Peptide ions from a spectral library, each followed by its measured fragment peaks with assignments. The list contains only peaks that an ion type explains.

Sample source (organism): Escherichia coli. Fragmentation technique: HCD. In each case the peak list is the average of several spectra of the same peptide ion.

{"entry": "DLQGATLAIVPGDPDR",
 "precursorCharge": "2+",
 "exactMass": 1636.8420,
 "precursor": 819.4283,
 "peaks": [[175.119, 412, "y1"], [186.087, 64, "int. QG"], [201.123, 276, "a2"], [229.117, 109, "b2"], [242.151, 66, "int. LQ"], [357.177, 74, "b3"], [370.171, 66, "y3-NH3"], [387.198, 1000, "y3"], [414.194, 63, "b4"], [485.240, 59, "b5"], [568.275, 71, "b6-H2O"], [656.299, 549, "y6"], [681.360, 84, "b7-H2O"], [752.393, 65, "b8-H2O"], [755.367, 265, "y7"], [770.412, 60, "b8"], [868.452, 251, "y8"], [939.490, 315, "y9"], [1052.574, 122, "y10"], [1153.619, 161, "y11"], [1281.689, 106, "y13"]]}
Posterior probability: 99%